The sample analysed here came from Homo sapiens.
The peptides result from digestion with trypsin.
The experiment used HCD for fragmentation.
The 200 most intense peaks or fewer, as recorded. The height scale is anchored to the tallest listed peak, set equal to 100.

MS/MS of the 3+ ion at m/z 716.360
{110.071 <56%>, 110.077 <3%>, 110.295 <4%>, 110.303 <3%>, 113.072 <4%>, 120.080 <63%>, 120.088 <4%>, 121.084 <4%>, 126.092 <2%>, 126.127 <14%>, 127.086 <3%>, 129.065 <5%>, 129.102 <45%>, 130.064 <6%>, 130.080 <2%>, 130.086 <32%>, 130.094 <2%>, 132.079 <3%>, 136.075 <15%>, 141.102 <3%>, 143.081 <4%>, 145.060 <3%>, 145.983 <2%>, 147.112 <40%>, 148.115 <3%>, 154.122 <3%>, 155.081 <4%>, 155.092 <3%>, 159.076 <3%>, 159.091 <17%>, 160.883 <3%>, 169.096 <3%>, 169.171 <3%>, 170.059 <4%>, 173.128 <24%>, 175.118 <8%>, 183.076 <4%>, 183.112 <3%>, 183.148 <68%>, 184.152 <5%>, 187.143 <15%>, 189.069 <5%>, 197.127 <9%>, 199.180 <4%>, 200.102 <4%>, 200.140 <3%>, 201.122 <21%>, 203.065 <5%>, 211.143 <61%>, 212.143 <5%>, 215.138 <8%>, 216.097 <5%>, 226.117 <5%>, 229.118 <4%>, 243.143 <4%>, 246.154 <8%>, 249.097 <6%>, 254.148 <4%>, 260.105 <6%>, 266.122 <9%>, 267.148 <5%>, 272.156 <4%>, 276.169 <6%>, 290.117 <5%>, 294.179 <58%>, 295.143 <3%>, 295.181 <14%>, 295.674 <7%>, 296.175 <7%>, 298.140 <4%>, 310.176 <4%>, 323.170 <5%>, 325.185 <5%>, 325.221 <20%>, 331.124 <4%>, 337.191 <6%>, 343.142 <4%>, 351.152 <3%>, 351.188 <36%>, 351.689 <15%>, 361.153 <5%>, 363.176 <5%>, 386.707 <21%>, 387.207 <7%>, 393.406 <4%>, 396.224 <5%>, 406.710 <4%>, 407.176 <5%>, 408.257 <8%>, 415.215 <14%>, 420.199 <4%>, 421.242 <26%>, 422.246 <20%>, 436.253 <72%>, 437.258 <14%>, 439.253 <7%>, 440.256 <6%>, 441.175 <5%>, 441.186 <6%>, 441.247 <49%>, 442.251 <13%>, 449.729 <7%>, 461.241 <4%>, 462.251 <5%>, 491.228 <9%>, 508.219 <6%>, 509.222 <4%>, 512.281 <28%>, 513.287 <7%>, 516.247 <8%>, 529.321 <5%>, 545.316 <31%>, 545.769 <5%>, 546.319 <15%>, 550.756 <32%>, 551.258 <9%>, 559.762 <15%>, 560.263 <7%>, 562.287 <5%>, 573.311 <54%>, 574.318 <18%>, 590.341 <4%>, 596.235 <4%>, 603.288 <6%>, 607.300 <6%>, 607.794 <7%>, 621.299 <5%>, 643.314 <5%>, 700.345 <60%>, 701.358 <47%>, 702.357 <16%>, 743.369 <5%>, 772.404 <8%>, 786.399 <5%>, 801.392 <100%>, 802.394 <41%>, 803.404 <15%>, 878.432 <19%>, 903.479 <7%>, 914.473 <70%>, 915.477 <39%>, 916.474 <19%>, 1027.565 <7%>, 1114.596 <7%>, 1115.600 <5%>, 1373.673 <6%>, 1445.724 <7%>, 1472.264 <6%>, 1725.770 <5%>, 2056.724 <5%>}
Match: (+42.01)-IGPQHQAGSDSLLTGMAFFK
Confidence in the match: fairly confident
Modifications: acetylation on the N-terminus; Formula: C96H147N25O29S; Intensity explained: 42%; Protein: CCR4-NOT transcription complex subunit 7 (CNOT7, Q9UIV1); Residues: 221-240; Measured neutral mass: 2146.058 Da
Ions assigned:
immonium H 110.071
immonium F 120.080
immonium F M+1 121.084
y1-H2O 129.102
y1-NH3 130.086
y1 147.112
y1 M+1 148.115
AGS internal 216.097
GMA internal 260.105
y2-H2O 276.169
TGM internal 290.117
y2 294.179
y2 M+1 295.181
b3 310.176
AGSD internal 331.124
TGMA internal 361.153
PQH internal 363.176
GMAF internal 407.176
GPQH internal 420.199
y3 441.247
y3 M+1 442.251
y4 512.281
y4 M+1 513.287
y6 700.345
y7 801.392
y7 M+1 802.394
y7 M+2 803.404
y8 914.473
y8 M+1 915.477
y8 M+2 916.474
y9 1027.565
y10 1114.596
y10 M+1 1115.600
y13 1373.673